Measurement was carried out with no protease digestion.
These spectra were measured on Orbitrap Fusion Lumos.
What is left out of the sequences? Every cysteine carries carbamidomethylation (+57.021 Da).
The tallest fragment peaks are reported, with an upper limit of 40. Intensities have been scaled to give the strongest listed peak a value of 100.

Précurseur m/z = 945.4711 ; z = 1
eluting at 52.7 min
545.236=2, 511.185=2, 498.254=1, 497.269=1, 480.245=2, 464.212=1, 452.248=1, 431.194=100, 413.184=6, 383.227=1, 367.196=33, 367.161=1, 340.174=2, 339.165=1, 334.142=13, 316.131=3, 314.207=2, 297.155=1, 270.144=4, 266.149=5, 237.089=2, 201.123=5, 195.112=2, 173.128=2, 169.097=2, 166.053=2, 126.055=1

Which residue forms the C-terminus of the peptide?
M, that is, methionine.

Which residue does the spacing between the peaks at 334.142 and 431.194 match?
Measured gap 97.052 versus residue mass 97.053: a match to proline (P).

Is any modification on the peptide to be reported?
Yes, the peptide bears oxidation on M9.

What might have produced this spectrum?
* SLISNPPAM[+15.9949] - confident

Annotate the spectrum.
[(166.053, "y_1"), (237.089, "y_2"), (334.142, "y_3"), (431.194, "y_4"), (545.236, "y_5"), (201.123, "b_2"), (314.207, "b_3"), (270.144, "y_3-CH4SO"), (316.131, "y_3-H2O"), (367.196, "y_4-CH4SO"), (413.184, "y_4-H2O"), (383.227, "b_4-H2O"), (497.269, "b_5-H2O"), (498.254, "b_5-NH3"), (173.128, "a_2"), (169.097, "internal PA"), (195.112, "internal PP"), (266.149, "internal PPA")]

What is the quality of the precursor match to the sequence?
The m/z should be 945.4710 in theory, so the error is +0.1 ppm.

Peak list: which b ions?
b2 and b3.

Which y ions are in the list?
y1, y2, y3, y4 and y5.

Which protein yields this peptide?
Nck-associated protein 1-like (NCKAP1L, P55160, Homo sapiens), residues 229 to 237.